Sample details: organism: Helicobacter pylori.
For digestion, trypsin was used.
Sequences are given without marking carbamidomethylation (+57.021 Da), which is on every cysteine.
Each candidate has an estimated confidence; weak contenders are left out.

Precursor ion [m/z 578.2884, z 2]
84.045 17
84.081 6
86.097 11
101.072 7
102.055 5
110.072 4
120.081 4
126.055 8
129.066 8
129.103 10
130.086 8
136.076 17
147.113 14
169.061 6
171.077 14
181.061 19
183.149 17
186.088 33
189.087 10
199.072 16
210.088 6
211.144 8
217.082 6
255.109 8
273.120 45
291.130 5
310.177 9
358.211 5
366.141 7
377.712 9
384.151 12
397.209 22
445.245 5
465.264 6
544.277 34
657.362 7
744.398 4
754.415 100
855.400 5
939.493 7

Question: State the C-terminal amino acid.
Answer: Lysine [K].

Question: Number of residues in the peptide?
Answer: 10 residues.

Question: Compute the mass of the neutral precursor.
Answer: Subtract 1.00728 from the m/z and multiply the result by 2: 1154.562 Da.

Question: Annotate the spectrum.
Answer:
ion	m/z
imm. E-H2O	84.045
imm. K-NH3	84.081
imm. L/I	86.097
imm. Q	101.072
a1	102.055
imm. F	120.081
y1-H2O	129.103
y1-NH3	130.086
imm. Y	136.076
y1	147.113
internal-PI-CO	183.149
internal-GQ	186.088
a2	189.087
b2-H2O	199.072
internal-PI	211.144
b2	217.082
internal-SGQ-H2O	255.109
internal-SGQ	273.120
y2	310.177
internal-PIF	358.211
y6++	377.712
b4-H2O	384.151
y3	397.209
internal-PIFS	445.245
y4	544.277
y5	657.362
y6	754.415
y8	939.493

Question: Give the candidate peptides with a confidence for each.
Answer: ESGQPIFSYK - confident, 99%

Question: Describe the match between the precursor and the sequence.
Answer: m/z calculated: 578.2877. Resulting error: +1.3 ppm.

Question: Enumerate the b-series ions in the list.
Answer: b2.